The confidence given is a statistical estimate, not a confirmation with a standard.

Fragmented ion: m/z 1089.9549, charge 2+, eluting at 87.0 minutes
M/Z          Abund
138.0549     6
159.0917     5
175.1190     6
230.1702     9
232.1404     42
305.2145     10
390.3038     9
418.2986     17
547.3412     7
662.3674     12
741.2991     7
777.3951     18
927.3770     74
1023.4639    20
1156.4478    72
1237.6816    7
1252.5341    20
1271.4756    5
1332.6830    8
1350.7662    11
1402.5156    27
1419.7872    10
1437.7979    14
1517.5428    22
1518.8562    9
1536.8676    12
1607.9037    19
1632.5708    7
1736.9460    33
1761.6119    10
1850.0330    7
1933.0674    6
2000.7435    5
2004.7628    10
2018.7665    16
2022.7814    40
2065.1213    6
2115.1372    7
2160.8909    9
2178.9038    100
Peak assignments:
* 2178.9038 = prec
* 927.3770 = y7
* 1156.4478 = y10
* 232.1404 = y2
* 1402.5156 = y12
* 1517.5428 = y13
* 1252.5341 = b9
* 1023.4639 = b6
* 777.3951 = b4
* 418.2986 = b1
* 662.3674 = b3
* 305.2145 = cleaved tag
* 1761.6119 = y15
* 390.3038 = a1
* 1632.5708 = y14
* 547.3412 = b2
* 741.2991 = y6
* 175.1190 = y1
* 1271.4756 = y11
* 159.0917 = immonium W
Possible identities:
1. [TMTpro]-IEDDMDGGDWSFC[Carbamidomethyl]DGR (99%)
Molecular formula: C84[13C]7H132N22[15N]2O34S2; Theoretical neutral mass: 2177.8955 Da; Intensity explained: 67%; Bonds covered: 10 of 15; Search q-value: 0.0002; Protein: Integrin subunit alpha 6 (Itga6, A0ABK0LL92); Organism: Rattus norvegicus

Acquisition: Sample organism: Rattus norvegicus. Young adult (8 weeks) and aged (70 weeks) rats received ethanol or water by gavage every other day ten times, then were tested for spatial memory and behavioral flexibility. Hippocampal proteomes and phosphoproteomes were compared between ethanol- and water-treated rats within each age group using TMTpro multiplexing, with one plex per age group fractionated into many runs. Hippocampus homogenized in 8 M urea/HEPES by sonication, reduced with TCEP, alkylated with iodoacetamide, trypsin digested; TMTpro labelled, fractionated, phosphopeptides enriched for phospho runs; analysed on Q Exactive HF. The sample: material: hippocampus; time: young adult (8 weeks old at start); tmt mix: ethanol gavage and water gavage rats; fraction: 5. Proteolysis was carried out with trypsin. MS instrument: Q Exactive HF.